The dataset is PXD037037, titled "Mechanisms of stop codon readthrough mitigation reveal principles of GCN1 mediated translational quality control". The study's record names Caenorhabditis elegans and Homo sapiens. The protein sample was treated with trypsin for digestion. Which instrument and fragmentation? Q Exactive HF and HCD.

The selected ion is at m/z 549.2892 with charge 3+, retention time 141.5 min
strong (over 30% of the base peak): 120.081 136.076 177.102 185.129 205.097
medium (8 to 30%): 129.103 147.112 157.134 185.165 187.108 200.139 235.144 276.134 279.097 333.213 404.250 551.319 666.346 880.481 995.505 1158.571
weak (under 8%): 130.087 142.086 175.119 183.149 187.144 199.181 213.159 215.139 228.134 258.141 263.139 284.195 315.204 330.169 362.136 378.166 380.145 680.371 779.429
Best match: GFALVYDTIDFAK[Carboxymethyl]K
Reliability: 75%
Neutral mass: 1644.846 Da
Peak annotations:
* 120.08 = immonium F
* 129.10 = y(1)-H2O
* 130.09 = y(1)-NH3
* 136.08 = immonium Y
* 147.11 = y(1)
* 157.13 = int(AL-CO)
* 177.10 = a(2)
* 185.13 = int(AL)
* 185.17 = int(LV-CO)
* 187.14 = int(TI-CO)
* 205.10 = b(2)
* 213.16 = int(LV)
* 215.14 = int(TI)
* 235.14 = int(VY-CO)
* 263.14 = int(VY)
* 276.13 = b(3)
* 279.10 = int(YD)
* 284.20 = int(ALV)
* 315.20 = y(2)-H2O
* 330.17 = int(DTI)
* 333.21 = y(2)
* 362.14 = int(YDT-H2O)
* 378.17 = int(VYD)
* 380.15 = int(YDT)
* 404.25 = y(3)
* 551.32 = y(4)
* 666.35 = y(5)
* 779.43 = y(6)
* 880.48 = y(7)
* 995.51 = y(8)
* 1158.57 = y(9)